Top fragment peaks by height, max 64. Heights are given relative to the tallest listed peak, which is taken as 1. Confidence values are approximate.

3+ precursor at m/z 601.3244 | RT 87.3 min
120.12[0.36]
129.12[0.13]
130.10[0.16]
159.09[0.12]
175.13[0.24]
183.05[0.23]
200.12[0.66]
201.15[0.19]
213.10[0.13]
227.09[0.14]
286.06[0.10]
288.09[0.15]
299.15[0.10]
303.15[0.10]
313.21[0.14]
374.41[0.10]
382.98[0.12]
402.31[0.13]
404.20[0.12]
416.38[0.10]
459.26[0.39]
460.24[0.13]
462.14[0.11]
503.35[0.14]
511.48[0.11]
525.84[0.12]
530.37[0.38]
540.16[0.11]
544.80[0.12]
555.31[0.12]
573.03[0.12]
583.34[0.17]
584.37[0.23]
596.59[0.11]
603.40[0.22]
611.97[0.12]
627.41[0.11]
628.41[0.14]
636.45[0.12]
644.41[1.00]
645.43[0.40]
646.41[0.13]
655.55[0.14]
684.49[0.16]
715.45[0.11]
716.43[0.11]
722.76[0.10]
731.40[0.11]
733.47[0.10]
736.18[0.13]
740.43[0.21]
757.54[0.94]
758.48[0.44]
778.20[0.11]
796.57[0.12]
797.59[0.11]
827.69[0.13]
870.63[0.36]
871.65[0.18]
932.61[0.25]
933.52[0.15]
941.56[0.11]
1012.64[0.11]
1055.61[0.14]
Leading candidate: AQISEAFNALLNAGVQR
Probability correct: 99%
PTMs: none
Elemental formula: C78H128N24O25
Mass error: +1.7 ppm
Explained intensity: 58%
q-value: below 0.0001
Species: Toxoplasma gondii
Measured neutral mass: 1800.951 Da
What each peak is: y6 (644.41); y7 (757.54); b2 (200.12); y7 isotope (758.48); y6 isotope (645.43); y4 (459.26); y5 (530.37); y8 (870.63); imm(F) (120.12); b9 (932.61); y1 (175.13); b2-NH3 (183.05); y7-NH3 (740.43); y8 isotope (871.65); b6-NH3 (583.34); b9 isotope (933.52); y10 (1055.61); b3 (313.21); y4 isotope (460.24); y3 (402.31); y9 (941.56); y6-NH3 (627.41); y2 (303.15)

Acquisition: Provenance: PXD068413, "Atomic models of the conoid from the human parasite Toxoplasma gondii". Derived from Toxoplasma gondii. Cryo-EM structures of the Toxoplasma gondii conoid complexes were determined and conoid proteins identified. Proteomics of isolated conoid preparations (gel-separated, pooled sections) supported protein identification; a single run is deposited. Proteolysis: trypsin. The mass spectrometer was Orbitrap Eclipse. Fragments were measured at unit resolution, so match them within 0.5 m/z.